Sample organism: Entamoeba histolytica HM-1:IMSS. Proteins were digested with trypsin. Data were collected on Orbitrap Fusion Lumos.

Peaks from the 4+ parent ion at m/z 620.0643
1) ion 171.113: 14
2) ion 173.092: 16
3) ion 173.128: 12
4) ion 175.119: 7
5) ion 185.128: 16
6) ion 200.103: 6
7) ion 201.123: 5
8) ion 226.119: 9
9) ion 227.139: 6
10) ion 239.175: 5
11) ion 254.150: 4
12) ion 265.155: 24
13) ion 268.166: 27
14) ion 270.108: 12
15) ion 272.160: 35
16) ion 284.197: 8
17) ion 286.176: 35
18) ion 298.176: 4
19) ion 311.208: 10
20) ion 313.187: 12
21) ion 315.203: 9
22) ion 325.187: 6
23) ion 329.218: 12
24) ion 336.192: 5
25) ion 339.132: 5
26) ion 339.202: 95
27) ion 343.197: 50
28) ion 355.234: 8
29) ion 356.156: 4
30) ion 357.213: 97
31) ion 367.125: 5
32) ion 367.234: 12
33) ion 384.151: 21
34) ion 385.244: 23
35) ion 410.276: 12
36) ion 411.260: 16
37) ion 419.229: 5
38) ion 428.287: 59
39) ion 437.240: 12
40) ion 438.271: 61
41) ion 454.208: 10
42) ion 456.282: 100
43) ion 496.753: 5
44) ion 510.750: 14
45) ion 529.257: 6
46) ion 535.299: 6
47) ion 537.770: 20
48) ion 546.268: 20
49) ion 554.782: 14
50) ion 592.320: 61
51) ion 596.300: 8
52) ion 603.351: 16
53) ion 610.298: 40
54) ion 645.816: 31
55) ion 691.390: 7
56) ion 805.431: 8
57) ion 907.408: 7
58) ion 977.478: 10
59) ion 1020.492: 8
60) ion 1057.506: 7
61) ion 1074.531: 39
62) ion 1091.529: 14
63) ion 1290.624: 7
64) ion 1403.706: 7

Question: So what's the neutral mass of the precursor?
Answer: M = (m/z − 1.00728) × 4 = 2476.228 Da.

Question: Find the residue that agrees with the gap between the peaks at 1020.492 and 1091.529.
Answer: The residue matching the gap of 71.037 is alanine (A), residue mass 71.037.

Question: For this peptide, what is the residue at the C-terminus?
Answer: Residue: arginine (R).

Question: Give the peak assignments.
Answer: a2 (173.128), y1 (175.119), b2 (201.123), internal IPG (268.166), internal PGD (270.108), internal TAL (286.176), internal LAQ (313.187), internal AIPG (339.202), internal TALA (357.213), internal PGDN (384.151), b8²⁺ (454.208), b9²⁺ (510.750), y10-NH3²⁺ (529.257), y4 (535.299), y10²⁺ (537.770), b10²⁺ (546.268), y5 (592.320), b11²⁺ (610.298), b12²⁺ (645.816), y6 (691.390), y7 (805.431), b8 (907.408), y9 (977.478), b9 (1020.492), y10-NH3 (1057.506), y10 (1074.531), b10 (1091.529), b12 (1290.624), b13 (1403.706)

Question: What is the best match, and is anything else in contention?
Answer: SIEMHHTALAQAIPGDNVGFNVR, 99%

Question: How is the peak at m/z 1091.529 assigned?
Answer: Identity of m/z 1091.529: b10 - the first 10 residues (SIEMHHTALA), charge 1+.

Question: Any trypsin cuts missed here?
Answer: None were missed.